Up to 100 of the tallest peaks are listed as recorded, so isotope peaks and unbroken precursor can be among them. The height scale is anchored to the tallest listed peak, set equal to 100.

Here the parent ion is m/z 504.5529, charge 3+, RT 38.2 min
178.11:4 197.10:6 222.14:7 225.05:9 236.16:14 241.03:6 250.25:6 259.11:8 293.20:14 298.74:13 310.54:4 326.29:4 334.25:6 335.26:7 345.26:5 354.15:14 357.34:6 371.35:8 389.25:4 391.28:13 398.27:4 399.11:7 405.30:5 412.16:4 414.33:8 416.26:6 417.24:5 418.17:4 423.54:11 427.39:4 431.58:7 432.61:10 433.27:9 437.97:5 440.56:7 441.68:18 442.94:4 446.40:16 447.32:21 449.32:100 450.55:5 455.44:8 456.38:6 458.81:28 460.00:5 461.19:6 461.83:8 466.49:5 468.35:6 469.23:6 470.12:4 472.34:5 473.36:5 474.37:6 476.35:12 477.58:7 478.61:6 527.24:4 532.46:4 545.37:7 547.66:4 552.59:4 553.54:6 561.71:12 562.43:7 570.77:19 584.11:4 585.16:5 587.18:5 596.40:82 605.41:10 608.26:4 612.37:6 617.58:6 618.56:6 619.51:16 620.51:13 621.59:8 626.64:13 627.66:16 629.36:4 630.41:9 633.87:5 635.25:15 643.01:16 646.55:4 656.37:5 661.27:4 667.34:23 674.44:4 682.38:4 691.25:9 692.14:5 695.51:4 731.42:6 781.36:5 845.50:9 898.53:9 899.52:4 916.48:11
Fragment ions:
y4^2 298.74
y2 335.26
b3-H2O 354.15
y6^2 391.28
b7^2 423.54
y7^2 441.68
y3 449.32
b8^2 458.81
y9^2 570.77
y4 596.40
b5 630.41
y10^2 635.25
y5 667.34
b6 731.42
y6 781.36
b7 845.50
b8 916.48
Call: ELEEETNAFNC[Carbamidomethyl]R [firm, 99%]
Mods: carbamidomethylation on C11; Elemental formula: C61H94N18O25S; Monoisotopic mass: 1510.6358 Da; Precursor error: +0.7 ppm; Explained intensity: 40%; Bonds covered: 8 of 11; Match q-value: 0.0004; Source protein: Septin-8 (Septin8, B0BNF1); Protein positions: 390-401; Species: Rattus norvegicus

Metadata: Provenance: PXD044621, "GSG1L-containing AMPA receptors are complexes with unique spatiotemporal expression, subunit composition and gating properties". The sample derives from Rattus norvegicus. The sample: material: brain membranes; extract: affinity purified protein complexes, in-gel tryptic digest. Proteins were subjected to digestion with trypsin. These spectra were measured on LTQ Orbitrap Elite. Low-resolution MS/MS; allow 0.5 m/z on fragment masses.